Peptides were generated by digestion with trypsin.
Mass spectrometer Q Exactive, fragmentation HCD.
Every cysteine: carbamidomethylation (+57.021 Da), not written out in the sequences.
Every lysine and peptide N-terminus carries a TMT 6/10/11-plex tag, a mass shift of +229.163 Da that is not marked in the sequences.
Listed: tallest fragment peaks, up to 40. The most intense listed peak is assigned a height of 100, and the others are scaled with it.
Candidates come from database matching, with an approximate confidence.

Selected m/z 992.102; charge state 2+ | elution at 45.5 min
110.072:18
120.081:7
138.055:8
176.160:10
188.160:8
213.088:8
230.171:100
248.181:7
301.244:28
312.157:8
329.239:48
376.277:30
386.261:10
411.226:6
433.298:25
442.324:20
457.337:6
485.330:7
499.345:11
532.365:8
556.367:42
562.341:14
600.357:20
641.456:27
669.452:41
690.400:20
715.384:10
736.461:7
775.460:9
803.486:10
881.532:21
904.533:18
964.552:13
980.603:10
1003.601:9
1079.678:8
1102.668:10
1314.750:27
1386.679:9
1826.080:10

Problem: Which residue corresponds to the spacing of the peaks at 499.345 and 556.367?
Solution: The residue matching the gap of 57.022 is glycine (G), residue mass 57.021.

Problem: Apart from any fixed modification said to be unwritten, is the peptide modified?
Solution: No, none.

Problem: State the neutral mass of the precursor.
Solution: 1982.189 Da = 2 × (m/z − 1.00728).

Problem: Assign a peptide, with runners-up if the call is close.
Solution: VLGGLPDVVTIQEGK
Assignment confidence: very strong

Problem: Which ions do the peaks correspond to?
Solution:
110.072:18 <?>
120.081:7 <?>
138.055:8 <?>
176.160:10 <?>
188.160:8 <?>
213.088:8 <internal PD>
230.171:100 <intact tag>
248.181:7 <?>
301.244:28 <a(1)>
312.157:8 <internal PDV>
329.239:48 <b(1)>
376.277:30 <y(1)>
386.261:10 <?>
411.226:6 <internal PDVV>
433.298:25 <y(2)>
442.324:20 <b(2)>
457.337:6 <?>
485.330:7 <?>
499.345:11 <b(3)>
532.365:8 <?>
556.367:42 <b(4)>
562.341:14 <y(3)>
600.357:20 <?>
641.456:27 <a(5)>
669.452:41 <b(5)>
690.400:20 <y(4)>
715.384:10 <?>
736.461:7 <?>
775.460:9 <?>
803.486:10 <y(5)>
881.532:21 <b(7)>
904.533:18 <y(6)>
964.552:13 <?>
980.603:10 <b(8)>
1003.601:9 <y(7)>
1079.678:8 <b(9)>
1102.668:10 <y(8)>
1314.750:27 <y(10)>
1386.679:9 <?>
1826.080:10 <?>

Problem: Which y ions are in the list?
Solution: y1, y2, y3, y4, y5, y6, y7, y8 and y10.

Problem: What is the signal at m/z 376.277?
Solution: The identity of the m/z 376.277 peak is y(1): the last residue (K), charge 1+.

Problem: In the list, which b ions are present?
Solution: b1, b2, b3, b4, b5, b7, b8 and b9.

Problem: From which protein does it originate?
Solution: Myomesin-1 (MYOM1, P52179), residues 1574 to 1588.